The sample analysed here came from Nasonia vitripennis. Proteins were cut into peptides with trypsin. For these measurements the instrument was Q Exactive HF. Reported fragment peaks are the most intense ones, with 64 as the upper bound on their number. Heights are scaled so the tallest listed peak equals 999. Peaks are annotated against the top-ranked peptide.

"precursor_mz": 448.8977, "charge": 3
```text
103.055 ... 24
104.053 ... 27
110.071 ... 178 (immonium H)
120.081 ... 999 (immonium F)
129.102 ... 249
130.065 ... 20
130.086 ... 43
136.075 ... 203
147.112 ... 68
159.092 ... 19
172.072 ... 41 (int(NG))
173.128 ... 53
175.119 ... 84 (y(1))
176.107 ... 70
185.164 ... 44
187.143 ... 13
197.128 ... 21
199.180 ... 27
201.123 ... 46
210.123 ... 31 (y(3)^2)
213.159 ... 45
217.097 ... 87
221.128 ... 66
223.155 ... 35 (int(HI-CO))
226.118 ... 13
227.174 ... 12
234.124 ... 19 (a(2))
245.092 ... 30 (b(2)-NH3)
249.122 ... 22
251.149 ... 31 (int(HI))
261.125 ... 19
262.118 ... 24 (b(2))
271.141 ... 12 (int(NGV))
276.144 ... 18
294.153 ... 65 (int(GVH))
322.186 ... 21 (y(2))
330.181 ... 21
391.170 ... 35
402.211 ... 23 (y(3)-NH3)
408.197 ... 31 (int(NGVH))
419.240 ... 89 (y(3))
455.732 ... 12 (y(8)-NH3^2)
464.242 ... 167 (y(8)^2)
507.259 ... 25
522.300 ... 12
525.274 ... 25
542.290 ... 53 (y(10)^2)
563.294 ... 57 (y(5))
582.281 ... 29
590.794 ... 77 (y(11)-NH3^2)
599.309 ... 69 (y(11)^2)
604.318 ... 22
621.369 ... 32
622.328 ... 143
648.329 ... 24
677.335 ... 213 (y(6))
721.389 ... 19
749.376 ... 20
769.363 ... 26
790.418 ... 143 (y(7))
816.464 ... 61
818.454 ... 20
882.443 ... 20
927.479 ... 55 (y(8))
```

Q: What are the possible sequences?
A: FNGVHINGSPFR
Confidence: 0.99
Alternative assignments: n/a

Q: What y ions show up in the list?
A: y1, y2, y3, y5, y6, y7, y8, y10 and y11.

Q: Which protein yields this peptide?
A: Calponin-homology (CH) domain-containing protein (A0A7M7QGZ6), residues 2192 to 2203; it is shared, with other genes numbering 4.